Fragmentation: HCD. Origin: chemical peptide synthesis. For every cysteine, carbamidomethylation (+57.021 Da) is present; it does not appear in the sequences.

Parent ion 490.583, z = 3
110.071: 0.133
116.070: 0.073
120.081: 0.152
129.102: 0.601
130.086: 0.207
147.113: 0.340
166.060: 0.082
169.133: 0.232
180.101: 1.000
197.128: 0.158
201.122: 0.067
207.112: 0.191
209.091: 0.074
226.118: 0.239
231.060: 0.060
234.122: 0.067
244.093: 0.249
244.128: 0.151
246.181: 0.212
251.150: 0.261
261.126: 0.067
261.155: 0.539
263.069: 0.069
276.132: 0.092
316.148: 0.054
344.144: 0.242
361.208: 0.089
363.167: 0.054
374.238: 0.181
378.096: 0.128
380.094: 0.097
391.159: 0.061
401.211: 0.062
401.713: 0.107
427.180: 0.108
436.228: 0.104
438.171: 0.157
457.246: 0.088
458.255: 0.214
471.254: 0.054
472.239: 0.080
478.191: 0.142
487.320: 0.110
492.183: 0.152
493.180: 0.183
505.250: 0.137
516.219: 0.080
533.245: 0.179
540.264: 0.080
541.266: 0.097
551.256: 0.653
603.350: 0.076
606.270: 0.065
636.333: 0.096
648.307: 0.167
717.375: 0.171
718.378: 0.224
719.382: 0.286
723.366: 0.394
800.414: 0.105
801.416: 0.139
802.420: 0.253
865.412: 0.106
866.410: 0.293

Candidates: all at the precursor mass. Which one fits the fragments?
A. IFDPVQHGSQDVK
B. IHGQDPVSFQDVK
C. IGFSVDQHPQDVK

B fits best. Matched b and y fragment ions: 4 for A, 10 for B and 4 for C.

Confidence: confident, 99%
Assignments:
mz,ion
551.256,b(5)
129.102,y(1)-H2O
723.366,y(6)
147.113,y(1)
251.150,b(2)
246.181,y(2)
130.086,y(1)-NH3
533.245,b(5)-H2O
648.307,b(6)
438.171,int(HGQD)
120.081,imm. F
478.191,int(SFQD)
110.071,imm. H
436.228,b(4)
636.333,y(5)
276.132,b(5)++
361.208,y(3)
472.239,y(4)-NH3
391.159,int(FQD)
363.167,int(SFQ)
316.148,b(6)-NH3++
471.254,y(4)-H2O